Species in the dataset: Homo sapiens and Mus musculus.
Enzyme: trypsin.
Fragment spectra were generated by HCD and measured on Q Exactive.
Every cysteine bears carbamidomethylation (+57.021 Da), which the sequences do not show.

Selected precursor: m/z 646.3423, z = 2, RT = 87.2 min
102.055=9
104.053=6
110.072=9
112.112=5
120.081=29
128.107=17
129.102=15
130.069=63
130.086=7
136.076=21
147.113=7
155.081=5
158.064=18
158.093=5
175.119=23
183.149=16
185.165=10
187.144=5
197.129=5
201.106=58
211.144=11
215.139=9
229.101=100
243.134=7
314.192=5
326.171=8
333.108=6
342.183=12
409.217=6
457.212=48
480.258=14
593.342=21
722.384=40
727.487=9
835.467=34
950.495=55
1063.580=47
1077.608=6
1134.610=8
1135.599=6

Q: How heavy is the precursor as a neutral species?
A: 1290.670 Da. Working: subtract the proton mass 1.00728 from the m/z, then multiply by 2.

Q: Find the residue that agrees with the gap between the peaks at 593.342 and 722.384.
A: The gap equals 129.042 and corresponds to glutamate (E), which has a residue mass of 129.043.

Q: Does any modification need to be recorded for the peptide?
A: Yes. Modification(s): an acetaldehyde adduct on the N-terminus.

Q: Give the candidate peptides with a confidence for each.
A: [Delta:H(2)C(2)]-MALDIEIAAYR (high, 90%)

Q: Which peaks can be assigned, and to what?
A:
- 102.055: immonium E
- 104.053: immonium M
- 130.069: a1
- 136.076: immonium Y
- 158.064: b1
- 158.093: y1-17
- 175.119: y1
- 201.106: a2
- 215.139: int(IE-28)
- 229.101: b2
- 243.134: int(IE)
- 314.192: a3
- 342.183: b3
- 409.217: y3
- 457.212: b4
- 480.258: y4
- 593.342: y5
- 722.384: y6
- 835.467: y7
- 950.495: y8
- 1063.580: y9
- 1134.610: y10

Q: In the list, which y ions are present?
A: y1, y3, y4, y5, y6, y7, y8, y9 and y10.

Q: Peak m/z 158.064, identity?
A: The ion b1 accounts for m/z 158.064: the first residue (M), charge 1+.